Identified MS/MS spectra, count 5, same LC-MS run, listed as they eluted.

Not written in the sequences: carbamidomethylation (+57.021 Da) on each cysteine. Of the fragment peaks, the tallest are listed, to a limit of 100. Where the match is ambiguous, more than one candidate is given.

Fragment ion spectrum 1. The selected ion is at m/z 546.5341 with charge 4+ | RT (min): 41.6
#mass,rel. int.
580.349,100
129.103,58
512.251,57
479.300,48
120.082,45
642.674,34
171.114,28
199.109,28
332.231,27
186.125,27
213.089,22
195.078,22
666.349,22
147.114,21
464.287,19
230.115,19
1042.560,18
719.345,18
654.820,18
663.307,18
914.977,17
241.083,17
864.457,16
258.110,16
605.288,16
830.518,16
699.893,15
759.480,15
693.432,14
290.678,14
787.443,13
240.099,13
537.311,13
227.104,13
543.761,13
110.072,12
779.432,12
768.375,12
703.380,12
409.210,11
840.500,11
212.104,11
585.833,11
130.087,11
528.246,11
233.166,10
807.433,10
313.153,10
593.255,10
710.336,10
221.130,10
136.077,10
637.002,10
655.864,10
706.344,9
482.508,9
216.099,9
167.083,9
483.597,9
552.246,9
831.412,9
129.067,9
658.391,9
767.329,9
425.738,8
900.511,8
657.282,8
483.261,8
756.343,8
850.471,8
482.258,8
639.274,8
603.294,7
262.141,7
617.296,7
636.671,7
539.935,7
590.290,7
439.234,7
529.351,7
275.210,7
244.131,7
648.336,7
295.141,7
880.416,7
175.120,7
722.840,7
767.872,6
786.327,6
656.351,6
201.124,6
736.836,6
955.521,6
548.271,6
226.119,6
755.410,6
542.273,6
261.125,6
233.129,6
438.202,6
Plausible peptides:
1. QEPTNSQIDKSDFITFGKK, near certain, 99%
Peak assignments:
- imm(F), 120.08
- y1-H2O, 129.10
- y1-NH3, 130.09
- y1, 147.11
- PT-CO internal, 171.11
- GK internal, 186.13
- PT internal, 199.11
- TN internal, 216.10
- EP internal, 227.10
- a2, 230.12
- b2-H2O, 240.10
- b2-NH3, 241.08
- DK internal, 244.13
- b2, 258.11
- y2, 275.21
- y5^2, 290.68
- PTN-H2O internal, 295.14
- PTN internal, 313.15
- y3, 332.23
- b4-H2O, 438.20
- y4, 479.30
- y17^4, 482.26
- y17^4+i, 482.51
- PTNSQ internal, 528.25
- prec-NH3^4, 542.27
- b5-H2O, 552.25
- y5, 580.35
- y10^2, 585.83
- b6-H2O, 639.27
- y17^3, 642.67
- b6, 657.28
- b12-H2O^2, 663.31
- y6, 693.43
- y12^2, 699.89
- b13-H2O^2, 736.84
- y13-NH3^2, 755.41
- b7-H2O, 767.33
- y14^2, 807.43
- y7, 840.50
- y15^2, 864.46
- b8-H2O, 880.42
- y16^2, 914.98
- y8, 955.52
- y9, 1042.56

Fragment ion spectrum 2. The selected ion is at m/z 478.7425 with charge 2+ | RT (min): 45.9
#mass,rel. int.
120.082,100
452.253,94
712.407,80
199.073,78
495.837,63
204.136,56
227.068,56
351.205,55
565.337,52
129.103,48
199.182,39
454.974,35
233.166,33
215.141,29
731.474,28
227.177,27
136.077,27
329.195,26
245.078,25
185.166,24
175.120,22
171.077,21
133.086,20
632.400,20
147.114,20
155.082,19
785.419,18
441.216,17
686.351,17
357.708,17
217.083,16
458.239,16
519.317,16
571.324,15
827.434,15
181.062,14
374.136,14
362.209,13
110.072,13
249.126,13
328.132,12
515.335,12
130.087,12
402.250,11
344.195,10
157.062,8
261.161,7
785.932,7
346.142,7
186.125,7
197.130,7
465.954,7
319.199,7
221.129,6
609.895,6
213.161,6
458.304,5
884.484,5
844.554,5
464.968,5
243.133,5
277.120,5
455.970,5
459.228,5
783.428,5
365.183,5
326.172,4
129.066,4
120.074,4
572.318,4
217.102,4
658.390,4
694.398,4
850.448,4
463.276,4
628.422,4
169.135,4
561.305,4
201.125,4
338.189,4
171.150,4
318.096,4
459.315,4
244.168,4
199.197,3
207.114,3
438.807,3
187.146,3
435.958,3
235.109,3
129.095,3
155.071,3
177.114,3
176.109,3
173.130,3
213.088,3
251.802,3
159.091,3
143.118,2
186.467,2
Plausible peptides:
1. [Acetyl]-SDFITFGK, near certain, 99%
Peak assignments:
- imm(F), 120.08
- y1-H2O, 129.10
- y1-NH3, 130.09
- y1, 147.11
- y2-H2O, 186.13
- y2, 204.14
- a2, 217.08
- b2-H2O, 227.07
- b2, 245.08
- y3, 351.21
- FIT internal, 362.21
- b3-H2O, 374.14
- y4, 452.25
- y5, 565.34
- y6-H2O, 694.40
- y6, 712.41
- y7, 827.43

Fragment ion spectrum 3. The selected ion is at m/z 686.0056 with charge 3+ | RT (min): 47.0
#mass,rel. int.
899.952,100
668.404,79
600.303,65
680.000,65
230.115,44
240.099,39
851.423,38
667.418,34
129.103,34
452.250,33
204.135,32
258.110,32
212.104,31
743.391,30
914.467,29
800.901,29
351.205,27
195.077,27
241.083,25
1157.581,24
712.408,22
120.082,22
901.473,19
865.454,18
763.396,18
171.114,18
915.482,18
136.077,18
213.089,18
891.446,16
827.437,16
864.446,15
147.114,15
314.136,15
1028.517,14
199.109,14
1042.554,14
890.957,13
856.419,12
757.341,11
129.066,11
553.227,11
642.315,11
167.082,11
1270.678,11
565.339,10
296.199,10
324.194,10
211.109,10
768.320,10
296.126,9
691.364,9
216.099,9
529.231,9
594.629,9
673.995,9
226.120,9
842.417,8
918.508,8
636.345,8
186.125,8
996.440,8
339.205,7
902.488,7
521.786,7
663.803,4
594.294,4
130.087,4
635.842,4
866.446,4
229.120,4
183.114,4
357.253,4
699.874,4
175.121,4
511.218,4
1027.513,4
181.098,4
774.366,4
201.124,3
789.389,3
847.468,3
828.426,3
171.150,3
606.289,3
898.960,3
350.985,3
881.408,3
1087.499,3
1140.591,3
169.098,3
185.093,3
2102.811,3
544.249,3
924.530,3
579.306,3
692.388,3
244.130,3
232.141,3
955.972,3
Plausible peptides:
1. QEPTN[Deamidated]SQIDKSDFITFGK, near certain, 99%
Peak assignments:
- imm(F), 120.08
- y1-H2O, 129.10
- y1-NH3, 130.09
- y1, 147.11
- PT-CO internal, 171.11
- PT-H2O internal, 181.10
- y2-H2O, 186.13
- PT internal, 199.11
- ID-CO internal, 201.12
- y2, 204.14
- SQ internal, 216.10
- ID internal, 229.12
- a2, 230.12
- b2-H2O, 240.10
- b2-NH3, 241.08
- DK internal, 244.13
- b2, 258.11
- PTN[Deamidated]-H2O internal, 296.13
- PTN[Deamidated] internal, 314.14
- y3, 351.21
- y4, 452.25
- y9^2, 521.79
- PTN[Deamidated]SQ internal, 529.23
- b5-H2O, 553.23
- y5, 565.34
- y16^3, 600.30
- b11-H2O^2, 606.29
- y11^2, 635.84
- PTN[Deamidated]SQI internal, 642.32
- b12-H2O^2, 663.80
- prec-H2O^3, 680.00
- y12-NH3^2, 691.36
- y12^2, 699.87
- y6, 712.41
- y13^2, 743.39
- b7-H2O, 768.32
- y14^2, 800.90
- y7, 827.44
- y15-H2O^2, 842.42
- y15^2, 851.42
- b8-H2O, 881.41
- y16-NH3^2, 891.45
- y16^2, 899.95
- y8, 914.47
- b9-H2O, 996.44
- y9, 1042.55
- y10, 1157.58
- y11, 1270.68

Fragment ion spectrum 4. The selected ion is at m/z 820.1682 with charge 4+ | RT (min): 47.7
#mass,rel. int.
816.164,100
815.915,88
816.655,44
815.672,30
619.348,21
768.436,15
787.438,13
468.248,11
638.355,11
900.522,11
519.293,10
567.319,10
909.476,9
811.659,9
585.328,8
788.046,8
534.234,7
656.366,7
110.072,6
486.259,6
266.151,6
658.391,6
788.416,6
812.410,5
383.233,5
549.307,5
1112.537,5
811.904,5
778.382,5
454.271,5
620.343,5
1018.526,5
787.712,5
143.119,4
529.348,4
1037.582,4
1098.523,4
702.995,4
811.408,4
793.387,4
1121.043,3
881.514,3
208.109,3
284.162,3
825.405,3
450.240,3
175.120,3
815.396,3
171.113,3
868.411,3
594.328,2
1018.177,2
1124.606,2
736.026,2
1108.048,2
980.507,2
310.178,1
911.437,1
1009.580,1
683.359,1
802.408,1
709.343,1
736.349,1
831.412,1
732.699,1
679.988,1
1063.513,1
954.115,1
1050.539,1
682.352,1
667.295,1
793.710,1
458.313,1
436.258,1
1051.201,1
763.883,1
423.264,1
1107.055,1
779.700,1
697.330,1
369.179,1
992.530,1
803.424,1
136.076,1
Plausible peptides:
1. QPNPDWRYSASLRAGMHSSVHLEEAGILR, very likely, 90%
Peak assignments:
- imm(H), 110.07
- imm(Y), 136.08
- y1, 175.12
- b2-H2O, 208.11
- y4, 458.31
- y9^2, 519.29
- y5, 529.35
- b5-H2O, 534.23
- y6, 658.39
- y7, 787.44
- b21^3, 793.39
- prec-H2O^4, 815.67
- prec-NH3^4, 815.92
- prec-NH3^4+i, 816.16
- y8, 900.52
- y24^3, 909.48
- y27^3, 1018.18
- y9, 1037.58
- y28^3, 1050.54
- b20-NH3^2, 1112.54
- b20^2, 1121.04

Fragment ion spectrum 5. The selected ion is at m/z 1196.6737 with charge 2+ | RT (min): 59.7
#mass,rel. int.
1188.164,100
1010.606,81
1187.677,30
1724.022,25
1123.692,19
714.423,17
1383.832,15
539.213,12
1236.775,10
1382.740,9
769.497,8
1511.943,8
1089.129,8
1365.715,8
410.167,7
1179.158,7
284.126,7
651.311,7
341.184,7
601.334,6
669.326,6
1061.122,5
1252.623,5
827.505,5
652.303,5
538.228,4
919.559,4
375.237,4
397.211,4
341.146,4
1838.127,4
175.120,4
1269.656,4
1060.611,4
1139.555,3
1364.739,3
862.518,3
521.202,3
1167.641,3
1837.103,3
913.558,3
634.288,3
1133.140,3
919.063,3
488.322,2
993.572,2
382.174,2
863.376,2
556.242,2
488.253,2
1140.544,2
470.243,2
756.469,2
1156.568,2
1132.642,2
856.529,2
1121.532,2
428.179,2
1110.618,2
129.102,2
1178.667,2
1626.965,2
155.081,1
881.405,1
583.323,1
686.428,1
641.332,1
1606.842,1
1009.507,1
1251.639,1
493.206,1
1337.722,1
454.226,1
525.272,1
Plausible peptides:
1. QSGPGELPDKFIIPGSPAIISIR, near certain, 99%
Peak assignments:
- GP internal, 155.08
- y1, 175.12
- PGE internal, 284.13
- GPGE internal, 341.15
- PDK internal, 341.18
- y3, 375.24
- PGEL internal, 397.21
- b5-NH3, 410.17
- PDKF internal, 488.25
- y4, 488.32
- b6-H2O, 538.23
- b6-NH3, 539.21
- b6, 556.24
- PDKFI internal, 601.33
- a7, 641.33
- b7-H2O, 651.31
- b7-NH3, 652.30
- b7, 669.33
- PDKFII internal, 714.42
- y14^2, 756.47
- y7, 769.50
- y8, 856.53
- y16^2, 862.52
- b9, 881.41
- y9, 913.56
- y17^2, 919.06
- y17^2+i, 919.56
- y10-NH3, 993.57
- b10, 1009.51
- y10, 1010.61
- y20^2, 1060.61
- y21^2, 1089.13
- y11, 1123.69
- y22^2, 1132.64
- y22^2+i, 1133.14
- b11-NH3, 1139.56
- b11, 1156.57
- prec-H2O^2, 1187.68
- prec-NH3^2, 1188.16
- y12, 1236.78
- b12-H2O, 1251.64
- b12-NH3, 1252.62
- b12, 1269.66
- b13-H2O, 1364.74
- b13-NH3, 1365.72
- b13, 1382.74
- y13, 1383.83
- y14, 1511.94
- y15, 1626.97
- y16, 1724.02
- y17, 1837.10

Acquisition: Species sampled: Homo sapiens. Cleaved with trypsin. MS/MS fragmentation: HCD.